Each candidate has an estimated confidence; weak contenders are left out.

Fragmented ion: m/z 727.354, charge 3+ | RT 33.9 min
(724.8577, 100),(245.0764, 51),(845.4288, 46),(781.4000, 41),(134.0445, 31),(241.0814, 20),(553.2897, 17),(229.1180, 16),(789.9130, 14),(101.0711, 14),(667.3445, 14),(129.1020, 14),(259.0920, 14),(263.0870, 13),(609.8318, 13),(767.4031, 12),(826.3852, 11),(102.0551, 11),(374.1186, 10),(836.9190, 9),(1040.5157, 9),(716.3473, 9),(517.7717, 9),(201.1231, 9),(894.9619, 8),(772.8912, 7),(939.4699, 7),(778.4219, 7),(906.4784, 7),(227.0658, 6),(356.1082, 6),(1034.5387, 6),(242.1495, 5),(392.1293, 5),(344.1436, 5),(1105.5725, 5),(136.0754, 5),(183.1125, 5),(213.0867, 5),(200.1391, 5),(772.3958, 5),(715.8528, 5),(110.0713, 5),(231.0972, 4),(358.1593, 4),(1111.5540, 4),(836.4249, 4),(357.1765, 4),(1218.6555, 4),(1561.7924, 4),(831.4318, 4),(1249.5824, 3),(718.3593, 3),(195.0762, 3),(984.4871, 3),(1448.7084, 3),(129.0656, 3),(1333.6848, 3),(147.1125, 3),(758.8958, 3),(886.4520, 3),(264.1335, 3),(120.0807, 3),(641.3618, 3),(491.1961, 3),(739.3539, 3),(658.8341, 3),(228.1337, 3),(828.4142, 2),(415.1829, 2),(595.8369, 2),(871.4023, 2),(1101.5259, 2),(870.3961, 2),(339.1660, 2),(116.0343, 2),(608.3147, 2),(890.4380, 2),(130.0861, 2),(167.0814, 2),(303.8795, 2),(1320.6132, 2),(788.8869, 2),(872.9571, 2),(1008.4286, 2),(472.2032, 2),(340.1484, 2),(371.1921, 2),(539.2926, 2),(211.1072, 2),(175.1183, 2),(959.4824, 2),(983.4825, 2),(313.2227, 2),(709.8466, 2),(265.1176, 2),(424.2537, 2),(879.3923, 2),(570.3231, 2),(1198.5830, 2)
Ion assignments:
y1 +D: 134.0445
y2 +E: 263.0870
y3 +E: 392.1293
y4 +V: 491.1961
y15^2+: 870.3961
b2 +KA: 200.1391
b3 +L: 313.2227
b5 +QE: 570.3231
b6 +A: 641.3618
b7 +H: 778.4219
b8 +Q: 906.4784
b9 +Q: 1034.5387
b9^2+: 517.7717
b10 +A: 1105.5725
b10^2+: 553.2897
b11 +L: 1218.6555
b11^2+: 609.8318
b12 +D: 1333.6848
b12^2+: 667.3445
b13 +D: 1448.7084
b13^2+: 724.8577
b14 +L: 1561.7924
b14^2+: 781.4000
b15^2+ +Q: 845.4288
b16^2+ +V: 894.9619
b17^2+ +E: 959.4824
y1-H2O: 116.0343
y2-H2O: 245.0764
y3-H2O: 374.1186
b2-NH3: 183.1125
b4-NH3: 424.2537
b12-NH3^2+: 658.8341
b13-H2O^2+: 715.8528
b13-NH3^2+: 716.3473
b14-H2O^2+: 772.3958
b14-NH3^2+: 772.8912
b15-H2O^2+: 836.4249
b15-NH3^2+: 836.9190
b16-NH3^2+: 886.4520
int(LD-CO): 201.1231
int(QV): 228.1337
int(LD): 229.1180
int(EE-CO): 231.0972
int(EE-H2O): 241.0814
int(LQ): 242.1495
int(EE): 259.0920
int(VEE-H2O): 340.1484
int(LDD): 344.1436
int(DLQ): 357.1765
int(VEE): 358.1593
int(LQE): 371.1921
int(ALDD): 415.1829
int(DDLQ): 472.2032
immonium Q: 101.0711
immonium E: 102.0551
immonium H: 110.0713
Proposed peptide: KALQEAHQQALDDLQVEED
Probability: 99%
Formula: C91H146N26O36; Matched intensity: 77%; Protein match: Myosin-6 (MYH6, P13533); Position in protein: 999-1017; Organism: Homo sapiens; Specificity: one end was not made by the enzyme

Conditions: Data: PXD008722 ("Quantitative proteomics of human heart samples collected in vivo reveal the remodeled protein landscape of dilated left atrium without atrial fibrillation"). The sample originates from Homo sapiens. The peptides result from digestion with trypsin. Spectra were recorded on Q Exactive using HCD fragmentation.